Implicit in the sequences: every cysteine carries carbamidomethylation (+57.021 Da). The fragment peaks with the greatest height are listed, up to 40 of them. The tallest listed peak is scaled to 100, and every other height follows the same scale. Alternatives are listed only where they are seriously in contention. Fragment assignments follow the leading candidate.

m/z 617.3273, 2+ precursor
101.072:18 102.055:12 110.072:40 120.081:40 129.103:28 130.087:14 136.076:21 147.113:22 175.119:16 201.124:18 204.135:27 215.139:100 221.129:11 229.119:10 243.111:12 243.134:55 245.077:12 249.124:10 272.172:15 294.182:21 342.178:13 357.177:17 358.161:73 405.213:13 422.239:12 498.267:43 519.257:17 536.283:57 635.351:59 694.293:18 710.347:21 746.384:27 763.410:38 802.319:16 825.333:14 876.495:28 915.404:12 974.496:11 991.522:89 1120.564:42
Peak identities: 147.113 y_1 | 294.182 y_2 | 422.239 y_3 | 536.283 y_4 | 635.351 y_5 | 763.410 y_6 | 876.495 y_7 | 991.522 y_8 | 1120.564 y_9 | 243.134 b_2 | 358.161 b_3 | 129.103 y_1-H2O | 130.087 y_1-NH3 | 405.213 y_3-NH3 | 519.257 y_4-NH3 | 746.384 y_6-NH3 | 974.496 y_8-NH3 | 215.139 a_2 | 201.124 int. DL-CO | 229.119 int. DL | 243.111 int. NQ | 245.077 int. ED | 342.178 int. QVN | 357.177 int. DLQ | 101.072 imm Q | 102.055 imm E | 120.081 imm F
Hits:
#1 IEDLQVNQFK	confident
PTMs: none
Elemental formula: C55H88N14O18
Precursor error: -0.0 ppm
Intensity explained: 76%
Cleavages seen: 9 of 9
From protein: Ras GTPase-activating-like protein IQGAP1 (IQGAP1, P46940)
Protein's organism: Homo sapiens
Observed mass: 1232.640 Da

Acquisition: Sample organism: Homo sapiens. Sample conditions: material: kidney tissue; method: LC-MS/MS, Q Exactive HF. Fragmentation was carried out by HCD.